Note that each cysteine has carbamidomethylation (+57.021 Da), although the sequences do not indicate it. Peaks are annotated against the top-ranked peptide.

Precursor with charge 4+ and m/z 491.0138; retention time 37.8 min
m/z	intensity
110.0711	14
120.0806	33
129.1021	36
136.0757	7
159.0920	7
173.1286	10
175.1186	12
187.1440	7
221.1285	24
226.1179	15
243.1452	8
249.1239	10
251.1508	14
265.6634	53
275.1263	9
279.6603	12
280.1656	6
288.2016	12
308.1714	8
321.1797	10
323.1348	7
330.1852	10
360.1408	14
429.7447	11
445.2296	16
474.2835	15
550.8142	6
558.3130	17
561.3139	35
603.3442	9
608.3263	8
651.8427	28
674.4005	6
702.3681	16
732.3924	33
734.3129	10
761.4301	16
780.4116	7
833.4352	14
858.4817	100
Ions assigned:
mz,ion
175.12,y1+
288.20,y2+
474.28,y3+
561.31,y4+
674.40,y5+
761.43,y6+
858.48,y7+
429.74,y7++
550.81,y9++
608.33,y10++
651.84,y11++
702.37,y12++
251.15,b2+
445.23,b4+
558.31,b5+
279.66,b5++
330.19,b6++
321.18,b6-H2O++
243.15,int NK
275.13,int HH
308.17,int HGL
110.07,immonium H
159.09,immonium W
Match: LHHGLTSDNKPSLSWLR - very high
Calculated mass: 1960.0279 Da | Precursor error: -0.9 ppm | Matched intensity: 57% | Backbone bonds with an ion: 13 of 16 | Order taken from the database: L1-H2, H3-G4, N9-K10

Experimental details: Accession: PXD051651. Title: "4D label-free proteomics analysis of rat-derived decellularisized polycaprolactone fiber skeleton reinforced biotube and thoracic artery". The sample under study is from Rattus norvegicus. Recorded for this sample: material: decellularized polycaprolactone fiber reinforced biotube. Proteolysis was carried out with trypsin. Precursors were fragmented using HCD; instrument: Orbitrap Fusion.